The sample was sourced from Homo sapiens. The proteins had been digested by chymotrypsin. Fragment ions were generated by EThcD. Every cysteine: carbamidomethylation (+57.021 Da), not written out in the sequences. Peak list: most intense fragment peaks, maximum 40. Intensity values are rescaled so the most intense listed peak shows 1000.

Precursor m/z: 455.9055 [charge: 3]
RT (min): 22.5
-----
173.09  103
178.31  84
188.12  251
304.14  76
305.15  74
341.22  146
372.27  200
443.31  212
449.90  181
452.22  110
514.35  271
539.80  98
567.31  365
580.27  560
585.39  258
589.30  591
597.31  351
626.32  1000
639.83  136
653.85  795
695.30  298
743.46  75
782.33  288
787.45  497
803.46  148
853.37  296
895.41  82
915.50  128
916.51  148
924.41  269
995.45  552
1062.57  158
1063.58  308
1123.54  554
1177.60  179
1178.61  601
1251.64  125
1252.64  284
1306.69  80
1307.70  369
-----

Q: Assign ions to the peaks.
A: b2 (173.09), c3-H (304.14), c3 (305.15), z3 (372.27), z4 (443.31), precursor-H2O^3 (449.90), c4 (452.22), z5 (514.35), y10^2 (539.80), c5 (580.27), z6 (585.39), z11^2 (589.30), y11^2 (597.31), c12^2 (626.32), z12^2 (639.83), c6 (695.30), c7 (782.33), z8 (787.45), y8 (803.46), c8 (853.37), z9 (915.50), z9+H (916.51), c9 (924.41), c10 (995.45), z10 (1062.57), z10+H (1063.58), c11 (1123.54), z11 (1177.60), z11+H (1178.61), c12 (1251.64)

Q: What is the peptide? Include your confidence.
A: ATDFQDSAAAKKL
How sure: 99%
Alternatives: none